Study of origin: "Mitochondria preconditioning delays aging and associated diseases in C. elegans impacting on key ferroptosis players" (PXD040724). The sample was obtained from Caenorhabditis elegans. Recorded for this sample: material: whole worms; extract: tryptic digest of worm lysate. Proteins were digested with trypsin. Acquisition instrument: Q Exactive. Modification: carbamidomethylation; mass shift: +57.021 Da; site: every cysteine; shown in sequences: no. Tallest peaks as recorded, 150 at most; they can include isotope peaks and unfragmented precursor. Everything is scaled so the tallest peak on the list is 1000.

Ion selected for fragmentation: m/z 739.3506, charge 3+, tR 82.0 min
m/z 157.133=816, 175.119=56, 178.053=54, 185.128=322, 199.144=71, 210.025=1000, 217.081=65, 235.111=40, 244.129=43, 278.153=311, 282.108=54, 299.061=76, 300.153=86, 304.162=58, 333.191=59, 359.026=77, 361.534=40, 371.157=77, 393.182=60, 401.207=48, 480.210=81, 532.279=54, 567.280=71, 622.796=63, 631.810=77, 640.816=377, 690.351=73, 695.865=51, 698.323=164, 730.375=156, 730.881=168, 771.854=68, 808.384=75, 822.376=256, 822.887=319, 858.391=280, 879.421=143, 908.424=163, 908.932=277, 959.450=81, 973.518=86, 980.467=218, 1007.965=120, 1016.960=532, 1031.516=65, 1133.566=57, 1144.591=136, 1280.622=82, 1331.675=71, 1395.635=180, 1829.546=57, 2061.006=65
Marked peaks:
  278.153 y2
  393.182 y3
  480.210 y4
  808.384 y7
  879.421 y8
  980.467 y9
  1395.635 y13
  698.323 y13(2+)
  771.854 y14(2+)
  822.376 y15(2+)
  908.424 y17(2+)
  185.128 b2
  300.153 b3
  401.207 b4
  157.133 a2
  908.932 y17(2+) M+1
Possible peptides:
* ALDTTATFGDDKTATNISDMK	confident
Modifications: none; Formula: C92H150N24O37S; Cleavages seen: 12 of 20; Protein's organism: Caenorhabditis elegans; Neutral mass: 2215.030 Da; Order taken from the database: A1-L2, T5-A6, G9-K12, T15-I17, M20-K21